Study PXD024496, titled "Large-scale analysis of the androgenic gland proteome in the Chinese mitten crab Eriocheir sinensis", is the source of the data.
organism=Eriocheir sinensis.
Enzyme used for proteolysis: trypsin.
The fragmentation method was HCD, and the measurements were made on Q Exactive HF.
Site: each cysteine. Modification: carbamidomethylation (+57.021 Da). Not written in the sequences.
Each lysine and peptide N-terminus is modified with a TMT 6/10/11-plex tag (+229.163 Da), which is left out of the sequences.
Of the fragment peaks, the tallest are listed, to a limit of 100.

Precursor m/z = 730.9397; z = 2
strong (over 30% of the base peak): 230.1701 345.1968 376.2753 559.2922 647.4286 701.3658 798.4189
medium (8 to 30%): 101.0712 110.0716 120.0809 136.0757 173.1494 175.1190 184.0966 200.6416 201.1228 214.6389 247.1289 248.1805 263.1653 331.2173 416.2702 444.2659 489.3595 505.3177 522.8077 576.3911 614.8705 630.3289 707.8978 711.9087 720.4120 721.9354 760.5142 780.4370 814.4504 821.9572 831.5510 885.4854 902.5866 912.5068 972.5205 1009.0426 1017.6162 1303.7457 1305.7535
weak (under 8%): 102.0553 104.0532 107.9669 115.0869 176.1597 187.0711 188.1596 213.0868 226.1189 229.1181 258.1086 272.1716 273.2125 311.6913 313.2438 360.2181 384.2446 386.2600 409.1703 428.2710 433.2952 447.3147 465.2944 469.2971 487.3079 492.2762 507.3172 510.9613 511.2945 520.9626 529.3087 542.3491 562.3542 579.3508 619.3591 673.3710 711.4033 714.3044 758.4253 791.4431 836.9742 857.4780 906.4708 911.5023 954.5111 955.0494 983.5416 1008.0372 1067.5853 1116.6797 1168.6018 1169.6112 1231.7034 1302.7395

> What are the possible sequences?
DVN[+0.9840]AAIASIK
Certainty: 99%

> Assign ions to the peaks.
whole tag at 230.1701, internal-N[+0.9840]AA at 258.1086, b1 at 345.1968, y1 at 376.2753, a2 at 416.2702, b2 at 444.2659, y2 at 489.3595, b3 at 559.2922, y3 at 576.3911, b4 at 630.3289, y4 at 647.4286, a5 at 673.3710, b5 at 701.3658, p-H2O²⁺ at 721.9354, y5 at 760.5142, b6 at 814.4504, y6 at 831.5510, b7 at 885.4854, y7 at 902.5866, b8-H2O at 954.5111, b8 at 972.5205, y8 at 1017.6162, b9-H2O at 1067.5853, y9 at 1116.6797

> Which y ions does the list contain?
y1, y2, y3, y4, y5, y6, y7, y8 and y9.

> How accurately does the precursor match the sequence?
A theoretical m/z of 730.9399 puts the error at -0.2 ppm.

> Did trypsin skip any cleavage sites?
The peptide contains none.